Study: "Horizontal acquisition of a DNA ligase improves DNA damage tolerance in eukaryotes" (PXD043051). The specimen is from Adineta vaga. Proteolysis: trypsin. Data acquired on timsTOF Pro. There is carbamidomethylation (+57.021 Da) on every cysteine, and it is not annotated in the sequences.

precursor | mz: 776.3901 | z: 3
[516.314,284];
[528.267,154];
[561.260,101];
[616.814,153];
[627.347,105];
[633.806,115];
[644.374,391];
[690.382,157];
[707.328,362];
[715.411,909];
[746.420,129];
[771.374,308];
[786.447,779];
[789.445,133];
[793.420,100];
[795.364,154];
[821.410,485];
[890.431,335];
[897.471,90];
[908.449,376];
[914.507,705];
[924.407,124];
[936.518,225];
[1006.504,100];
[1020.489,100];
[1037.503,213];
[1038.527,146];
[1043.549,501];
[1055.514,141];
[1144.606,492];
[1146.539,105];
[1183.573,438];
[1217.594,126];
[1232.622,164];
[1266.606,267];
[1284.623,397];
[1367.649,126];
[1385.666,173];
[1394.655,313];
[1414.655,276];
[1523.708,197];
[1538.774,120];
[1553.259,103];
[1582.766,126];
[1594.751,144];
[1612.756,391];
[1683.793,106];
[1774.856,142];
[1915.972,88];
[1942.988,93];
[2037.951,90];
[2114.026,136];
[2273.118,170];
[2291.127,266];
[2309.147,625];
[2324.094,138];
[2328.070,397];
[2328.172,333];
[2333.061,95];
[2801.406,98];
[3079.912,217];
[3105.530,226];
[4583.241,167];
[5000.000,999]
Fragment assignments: 516.314 (y(4)), 644.374 (y(5)), 715.411 (y(6)), 786.447 (y(7)), 914.507 (y(8)), 1043.549 (y(9)), 1144.606 (y(10)), 1037.503 (y(17)++), 561.260 (b(4)), 821.410 (b(6)), 908.449 (b(7)), 1055.514 (b(8)), 528.267 (b(8)++), 1183.573 (b(9)), 1284.623 (b(10)), 707.328 (b(11)++), 771.374 (b(12)++), 1612.756 (b(13)), 1683.793 (b(14)), 1020.489 (b(17)++), 627.347 (y(5)-NH3), 897.471 (y(8)-NH3), 890.431 (b(7)-H2O), 1266.606 (b(10)-H2O), 633.806 (b(10)-H2O++), 1523.708 (b(12)-H2O), 1594.751 (b(13)-H2O), 793.420 (a(6))
First choice: RPFCFISFQTEQAAQEVLR
Match probability: 0.99
Chemical formula: C104H159N29O30S
Monoisotopic mass: 2326.1528 Da
Intensity explained: 55%
Bonds covered: 13 of 18
Order not shown by the fragments: R1-P2, F3-C4, F5-I6, E16-V17, L18-R19